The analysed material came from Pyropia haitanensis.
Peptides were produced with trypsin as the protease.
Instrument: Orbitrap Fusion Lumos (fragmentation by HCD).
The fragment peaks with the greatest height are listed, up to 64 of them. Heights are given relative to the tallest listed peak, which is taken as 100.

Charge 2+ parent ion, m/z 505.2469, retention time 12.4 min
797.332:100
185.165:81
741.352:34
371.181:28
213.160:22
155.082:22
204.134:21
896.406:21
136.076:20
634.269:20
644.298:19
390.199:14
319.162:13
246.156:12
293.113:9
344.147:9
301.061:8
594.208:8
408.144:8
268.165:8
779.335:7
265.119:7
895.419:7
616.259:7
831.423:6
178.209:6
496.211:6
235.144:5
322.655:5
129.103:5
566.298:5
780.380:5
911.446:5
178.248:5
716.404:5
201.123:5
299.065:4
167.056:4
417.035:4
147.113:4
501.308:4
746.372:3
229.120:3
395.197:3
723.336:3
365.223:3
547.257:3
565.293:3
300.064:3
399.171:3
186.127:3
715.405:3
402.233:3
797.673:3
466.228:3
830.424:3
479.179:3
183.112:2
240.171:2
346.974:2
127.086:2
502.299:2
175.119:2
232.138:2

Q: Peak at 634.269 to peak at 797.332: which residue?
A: That is a gap of 163.063, so it matches tyrosine (Y) (residue mass 163.063).

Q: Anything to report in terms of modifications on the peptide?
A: No, none.

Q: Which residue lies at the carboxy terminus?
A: K (lysine).

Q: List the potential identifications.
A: LVYEDADGK
Probability: 0.99

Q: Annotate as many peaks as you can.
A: {"147.11": "y1", "204.13": "y2", "319.16": "y3", "390.20": "y4", "634.27": "y6", "797.33": "y7", "399.17": "y7(2+)", "896.41": "y8", "213.16": "b2", "129.10": "y1-H2O", "616.26": "y6-H2O", "185.17": "a2", "265.12": "int. YE-CO", "293.11": "int. YE", "408.14": "int. YED", "479.18": "int. YEDA", "136.08": "immonium Y"}